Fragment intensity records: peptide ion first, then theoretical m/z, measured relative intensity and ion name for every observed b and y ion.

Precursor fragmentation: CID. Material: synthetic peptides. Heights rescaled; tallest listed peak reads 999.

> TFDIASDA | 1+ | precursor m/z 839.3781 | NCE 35
249.12;20 <b_2> | 292.11;30 <y_3> | 363.15;60 <y_4> | 364.15;300 <b_3> | 476.24;100 <y_5> | 477.23;210 <b_4>
548.27;589 <b_5> | 591.26;100 <y_6> | 635.30;230 <b_6> | 750.33;999 <b_7>

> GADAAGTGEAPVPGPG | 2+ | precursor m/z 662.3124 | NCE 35
230.11;30 <y_3> | 315.13;20 <b_4> | 327.17;659 <y_4> | 386.17;30 <b_5> | 443.19;20 <b_6> | 523.29;140 <y_6>
544.24;130 <b_7> | 594.32;250 <y_7> | 723.37;20 <y_8> | 730.30;170 <b_9> | 780.39;230 <y_9> | 801.34;120 <b_10>
881.44;20 <y_10> | 938.46;80 <y_11> | 997.46;999 <b_12> | 1009.49;30 <y_12> | 1151.53;40 <b_14>

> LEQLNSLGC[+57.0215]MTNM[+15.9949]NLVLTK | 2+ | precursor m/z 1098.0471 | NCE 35
361.24;260 <y_3> | 371.19;50 <b_3> | 460.31;170 <y_4> | 484.28;50 <b_4> | 573.40;60 <y_5> | 598.32;80 <b_5>
685.35;70 <b_6> | 687.44;100 <y_6> | 798.44;140 <b_7> | 799.39;90 <y_14++> | 834.48;50 <y_7> | 855.46;40 <b_8>
856.41;60 <y_15++> | 912.95;90 <y_16++> | 948.52;180 <y_8> | 976.98;230 <y_17++> | 1015.49;70 <b_9> | 1049.57;230 <y_9>
1146.53;60 <b_10> | 1180.61;210 <y_10> | 1247.58;60 <b_11> | 1340.64;220 <y_11> | 1361.62;30 <b_12> | 1397.66;999 <y_12>
1508.65;60 <b_13> | 1510.74;230 <y_13> | 1597.77;230 <y_14> | 1622.70;30 <b_14> | 1711.82;140 <y_15> | 1735.78;90 <b_15>
1824.90;20 <y_16> | 1834.85;230 <b_16> | 1947.93;80 <b_17>

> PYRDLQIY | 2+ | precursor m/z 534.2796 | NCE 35
182.08;90 <y_1> | 295.17;180 <y_2> | 387.20;869 <b_6++> | 417.22;60 <b_3> | 423.22;20 <y_3> | 443.74;999 <b_7++>
645.34;100 <b_5> | 773.39;809 <b_6> | 807.44;40 <y_6> | 886.48;240 <b_7> | 970.50;10 <y_7>

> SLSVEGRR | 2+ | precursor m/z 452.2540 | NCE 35
175.12;529 <y_1> | 201.12;559 <b_2> | 259.15;20 <y_4++> | 288.16;220 <b_3> | 308.68;190 <y_5++> | 331.22;90 <y_2>
352.20;490 <y_6++> | 365.20;70 <b_7++> | 387.22;90 <b_4> | 388.24;999 <y_3> | 408.74;350 <y_7++> | 516.27;40 <b_5>
517.28;260 <y_4> | 573.29;20 <b_6> | 616.35;110 <y_5> | 703.38;270 <y_6> | 729.39;539 <b_7>

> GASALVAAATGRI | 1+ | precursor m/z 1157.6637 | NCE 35
570.32;143 <b_7> | 641.36;143 <b_8> | 712.40;143 <b_9> | 758.45;71 <y_8> | 871.54;71 <y_9> | 942.57;143 <y_10>
1026.57;999 <b_12> | 1029.61;143 <y_11>

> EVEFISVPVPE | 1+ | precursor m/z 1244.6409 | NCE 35
441.23;372 <y_4> | 505.23;46 <b_4> | 540.30;116 <y_5> | 618.31;163 <b_5> | 627.33;139 <y_6> | 705.35;116 <b_6>
740.42;46 <y_7> | 804.41;999 <b_7> | 887.49;70 <y_8> | 901.47;70 <b_8> | 1000.53;256 <b_9> | 1016.53;23 <y_9>
1097.59;46 <b_10>

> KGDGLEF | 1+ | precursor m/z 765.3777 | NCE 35
295.13;80 <y_2> | 301.15;290 <b_3> | 358.17;50 <b_4> | 408.21;70 <y_3> | 465.23;20 <y_4> | 471.26;420 <b_5>
580.26;20 <y_5> | 600.30;999 <b_6> | 637.28;180 <y_6>

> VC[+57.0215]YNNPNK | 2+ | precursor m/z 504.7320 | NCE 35
147.11;10 <y_1> | 260.11;300 <b_2> | 261.16;40 <y_2> | 358.21;130 <y_3> | 375.18;30 <y_6++> | 423.17;30 <b_3>
455.20;340 <y_7++> | 472.25;110 <y_4> | 537.21;30 <b_4> | 586.29;120 <y_5> | 651.26;90 <b_5> | 748.31;30 <b_6>
749.36;999 <y_6> | 862.35;40 <b_7> | 909.39;90 <y_7>

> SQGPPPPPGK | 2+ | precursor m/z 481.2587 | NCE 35
216.10;400 <b_2> | 273.12;141 <b_3> | 301.19;71 <y_3> | 345.20;165 <y_7++> | 370.17;47 <b_4> | 373.71;129 <y_8++>
398.24;118 <y_4> | 437.74;47 <y_9++> | 467.22;106 <b_5> | 495.29;82 <y_5> | 564.28;59 <b_6> | 592.35;141 <y_6>
661.33;35 <b_7> | 689.40;270 <y_7> | 746.42;999 <y_8>

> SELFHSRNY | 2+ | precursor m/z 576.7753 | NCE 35
182.08;20 <y_1> | 217.08;350 <b_2> | 296.12;40 <y_2> | 330.17;420 <b_3> | 338.66;320 <y_5++> | 412.20;260 <y_6++>
429.22;90 <b_7++> | 452.23;160 <y_3> | 468.74;759 <y_7++> | 477.23;150 <b_4> | 486.24;749 <b_8++> | 533.26;60 <y_8++>
539.26;829 <y_4> | 614.29;240 <b_5> | 676.32;999 <y_5> | 701.33;80 <b_6> | 823.38;539 <y_6> | 857.43;120 <b_7>
936.47;160 <y_7> | 971.47;20 <b_8>